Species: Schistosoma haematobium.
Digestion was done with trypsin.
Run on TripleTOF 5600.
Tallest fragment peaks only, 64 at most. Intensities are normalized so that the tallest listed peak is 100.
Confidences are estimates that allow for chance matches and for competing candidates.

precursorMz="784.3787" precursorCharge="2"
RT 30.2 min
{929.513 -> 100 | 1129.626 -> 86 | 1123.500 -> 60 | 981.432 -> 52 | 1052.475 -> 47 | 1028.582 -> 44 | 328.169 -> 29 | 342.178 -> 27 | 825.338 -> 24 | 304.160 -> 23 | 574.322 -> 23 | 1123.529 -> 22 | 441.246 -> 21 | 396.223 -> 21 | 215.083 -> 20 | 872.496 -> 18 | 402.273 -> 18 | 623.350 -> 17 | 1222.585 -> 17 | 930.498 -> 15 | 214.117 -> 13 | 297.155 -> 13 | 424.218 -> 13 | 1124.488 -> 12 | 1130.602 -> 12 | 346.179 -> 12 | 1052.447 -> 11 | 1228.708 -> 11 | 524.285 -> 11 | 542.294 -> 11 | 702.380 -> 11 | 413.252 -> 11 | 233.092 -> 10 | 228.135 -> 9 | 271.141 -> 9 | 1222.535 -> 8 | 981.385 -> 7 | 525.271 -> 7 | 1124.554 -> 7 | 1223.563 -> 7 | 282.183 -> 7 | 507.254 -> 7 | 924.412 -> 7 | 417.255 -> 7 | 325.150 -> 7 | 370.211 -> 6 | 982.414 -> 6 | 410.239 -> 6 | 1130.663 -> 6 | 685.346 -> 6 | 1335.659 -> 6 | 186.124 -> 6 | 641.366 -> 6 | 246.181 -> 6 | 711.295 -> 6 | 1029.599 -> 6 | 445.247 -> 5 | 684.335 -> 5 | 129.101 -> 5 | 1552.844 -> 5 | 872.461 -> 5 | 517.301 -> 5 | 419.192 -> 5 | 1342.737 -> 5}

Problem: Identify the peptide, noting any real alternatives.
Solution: MTLVAAGVNYEDER
Posterior probability: 99%

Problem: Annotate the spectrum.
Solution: 215.083 [b2-H2O+], 228.135 [int AGV], 233.092 [b2+], 271.141 [int GVN], 304.160 [y2+], 328.169 [b3-H2O+], 342.178 [int AGVN], 346.179 [b3+], 417.255 [a4+], 419.192 [y3+], 445.247 [b4+], 711.295 [y5+], 825.338 [y6+], 924.412 [y7+], 981.432 [y8+], 1052.475 [y9+], 1123.500 [y10+], 1222.585 [y11+], 1335.659 [y12+]

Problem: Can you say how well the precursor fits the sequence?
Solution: The theoretical m/z is 784.3747, which gives an error of +5.1 ppm.

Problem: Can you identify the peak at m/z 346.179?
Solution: Identity of m/z 346.179: b3+ - the first 3 residues (MTL), charge 1+.

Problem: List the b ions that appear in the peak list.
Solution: b2, b3 and b4.

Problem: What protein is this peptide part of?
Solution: Glutathione S-transferase class-mu 28 kDa isozyme (P30113), residues 22 to 35; the same sequence is also encoded elsewhere (other genes: 1).